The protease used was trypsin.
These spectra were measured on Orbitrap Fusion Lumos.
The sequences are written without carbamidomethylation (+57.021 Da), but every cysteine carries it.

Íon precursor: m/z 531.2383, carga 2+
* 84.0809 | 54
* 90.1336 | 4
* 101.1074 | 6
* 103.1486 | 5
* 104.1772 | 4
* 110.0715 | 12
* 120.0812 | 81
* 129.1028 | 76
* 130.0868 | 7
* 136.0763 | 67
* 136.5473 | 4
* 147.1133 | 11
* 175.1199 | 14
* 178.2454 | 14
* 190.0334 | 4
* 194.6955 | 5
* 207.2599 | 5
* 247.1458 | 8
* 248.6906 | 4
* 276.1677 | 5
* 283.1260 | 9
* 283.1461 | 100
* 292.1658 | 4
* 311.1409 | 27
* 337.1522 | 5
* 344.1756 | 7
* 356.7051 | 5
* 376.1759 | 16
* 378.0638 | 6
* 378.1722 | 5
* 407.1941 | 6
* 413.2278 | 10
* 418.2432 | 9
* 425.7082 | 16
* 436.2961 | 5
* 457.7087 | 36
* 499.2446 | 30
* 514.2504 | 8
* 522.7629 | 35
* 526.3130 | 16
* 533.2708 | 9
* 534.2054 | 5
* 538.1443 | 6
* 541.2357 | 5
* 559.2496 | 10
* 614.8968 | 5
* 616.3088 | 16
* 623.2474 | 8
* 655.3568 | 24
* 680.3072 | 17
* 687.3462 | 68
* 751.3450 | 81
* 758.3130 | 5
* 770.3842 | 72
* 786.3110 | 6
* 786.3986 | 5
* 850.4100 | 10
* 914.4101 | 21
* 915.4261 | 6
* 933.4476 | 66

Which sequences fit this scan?
FYAM[Oxidation]DRDK
Posterior probability: 0.99

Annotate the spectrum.
mz,ion
147.1133,y1
418.2432,y3
533.2708,y4
680.3072,y5
751.3450,y6
376.1759,y6(2+)
914.4101,y7
457.7087,y7(2+)
311.1409,b2
129.1028,y1-H2O
130.0868,y1-NH3
616.3088,y5-CH4SO
687.3462,y6-CH4SO
344.1756,y6-CH4SO(2+)
850.4100,y7-CH4SO
425.7082,y7-CH4SO(2+)
283.1461,a2
499.2446,parent-CH4SO(2+)
84.0809,Imm-K-NH3
101.1074,Imm-K
120.0812,Imm-F
136.0763,Imm-Y
Another precursor seems to contribute: KYDELHTR (2+, m/z 531.27): y1 175.1199, y2 276.1677, b2 292.1658, b3 407.1941, y3 413.2278, y4 526.3130, y5 655.3568, y6 770.3842, y7 933.4476